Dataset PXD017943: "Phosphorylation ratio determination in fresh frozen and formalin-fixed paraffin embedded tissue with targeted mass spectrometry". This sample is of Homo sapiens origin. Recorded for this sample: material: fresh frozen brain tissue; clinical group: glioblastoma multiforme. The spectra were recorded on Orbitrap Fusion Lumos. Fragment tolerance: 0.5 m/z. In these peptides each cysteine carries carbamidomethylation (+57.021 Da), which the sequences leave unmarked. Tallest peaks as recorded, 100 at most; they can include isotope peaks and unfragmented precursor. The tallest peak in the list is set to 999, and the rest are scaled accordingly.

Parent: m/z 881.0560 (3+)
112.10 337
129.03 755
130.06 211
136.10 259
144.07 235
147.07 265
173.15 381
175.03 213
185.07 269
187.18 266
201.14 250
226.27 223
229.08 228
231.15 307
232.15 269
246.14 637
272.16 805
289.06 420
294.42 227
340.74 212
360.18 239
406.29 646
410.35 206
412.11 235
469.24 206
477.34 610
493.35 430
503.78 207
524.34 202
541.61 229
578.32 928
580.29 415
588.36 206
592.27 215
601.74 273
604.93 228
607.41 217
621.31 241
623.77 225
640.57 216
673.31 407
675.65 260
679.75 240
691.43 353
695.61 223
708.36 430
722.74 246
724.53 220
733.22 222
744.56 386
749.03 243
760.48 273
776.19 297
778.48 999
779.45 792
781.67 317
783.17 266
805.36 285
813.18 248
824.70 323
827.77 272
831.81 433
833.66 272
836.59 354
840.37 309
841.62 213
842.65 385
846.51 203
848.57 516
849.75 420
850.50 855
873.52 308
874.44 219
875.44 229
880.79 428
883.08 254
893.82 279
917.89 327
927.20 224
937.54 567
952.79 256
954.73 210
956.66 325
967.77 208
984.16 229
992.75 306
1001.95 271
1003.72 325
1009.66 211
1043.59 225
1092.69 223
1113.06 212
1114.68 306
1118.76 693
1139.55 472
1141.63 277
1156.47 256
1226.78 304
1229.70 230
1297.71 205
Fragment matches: 246.14 [y2]; 406.29 [y3]; 477.34 [y4]; 578.32 [y5]; 691.43 [y6]; 778.48 [y7]; 992.75 [y9]; 967.77 [y19^2+]; 1156.47 [y22^2+]; 493.35 [b5]; 850.50 [b9]; 937.54 [b10]; 469.24 [b10^2+]; 1139.55 [b12]; 1297.71 [b14]; 1118.76 [b23^2+]; 604.93 [b13-18^2+]; 640.57 [b14-18^2+]; 927.20 [b20-98^2+]; 580.29 [b6 or y10^2+]; 708.36 [b7 or y13^2+]; 760.48 [y7-18 or y15-98^2+]; 883.08 [b18^2+ or y18-98^2+]; 848.57 [precursor-98^3+]; 875.44 [precursor-18^3+]; 136.10 [immonium Y]
Best match: KGGSYSQAASSDSAQGS[Phospho]DVSLTACKV
Probability correct: 70%
Also possible: KGGSYSQAASSDS[Phospho]AQGSDVSLTACKV (10%); KGGSYSQAASS[Phospho]DSAQGSDVSLTACKV (10%); KGGSYSQAASSDSAQGSDVS[Phospho]LTACKV (5%)
The fragments leave the site open.